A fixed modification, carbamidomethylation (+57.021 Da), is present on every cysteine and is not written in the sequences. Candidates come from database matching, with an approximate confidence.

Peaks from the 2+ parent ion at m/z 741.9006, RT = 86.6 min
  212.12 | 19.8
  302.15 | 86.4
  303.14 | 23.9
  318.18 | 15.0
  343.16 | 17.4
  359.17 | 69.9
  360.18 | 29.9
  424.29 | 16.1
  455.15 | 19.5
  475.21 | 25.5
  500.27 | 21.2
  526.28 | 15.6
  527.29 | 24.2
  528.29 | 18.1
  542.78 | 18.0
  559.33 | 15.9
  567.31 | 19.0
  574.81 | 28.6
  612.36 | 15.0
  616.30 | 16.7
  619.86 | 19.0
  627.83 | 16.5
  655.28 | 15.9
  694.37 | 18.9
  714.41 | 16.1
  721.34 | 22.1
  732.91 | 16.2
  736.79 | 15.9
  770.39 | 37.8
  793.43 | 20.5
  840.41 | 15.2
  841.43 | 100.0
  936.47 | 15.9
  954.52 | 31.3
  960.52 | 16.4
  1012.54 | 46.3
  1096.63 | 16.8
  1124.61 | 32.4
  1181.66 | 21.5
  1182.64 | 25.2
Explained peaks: 302.15 (y2); 359.17 (y3); 318.18 (b3); 526.28 (b5); 770.39 (b7); 841.43 (b8); 954.52 (b9); 1124.61 (b11); 1181.66 (b12); 1096.63 (a11); 732.91 (precursor-H2O++)
Sequence: FGLAHLMALGLGPW
Match confidence: high, 99%
Modified residues: none
Elemental formula: C72H107N17O15S
Calculated mass: 1481.7853 Da
Intensity explained: 43%
Bond coverage: 7 of 13
Protein: Ubiquitin-fold modifier-conjugating enzyme 1 (UFC1, Q9Y3C8)
Neutral mass: 1481.787 Da
Specificity: one end was not made by the enzyme
Stretches of unproven order: F1-L3, A4-H5, L6-M7, G10-L11, P13-W14

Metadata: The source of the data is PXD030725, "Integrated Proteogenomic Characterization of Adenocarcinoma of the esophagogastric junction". The sample was sourced from Homo sapiens. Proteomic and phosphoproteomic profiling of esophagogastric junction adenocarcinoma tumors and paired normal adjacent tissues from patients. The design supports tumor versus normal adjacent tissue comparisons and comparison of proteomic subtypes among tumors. Sample conditions: material: esophagogastric junction tissue. Cleavage enzyme: trypsin. Analysis was carried out on autoflex.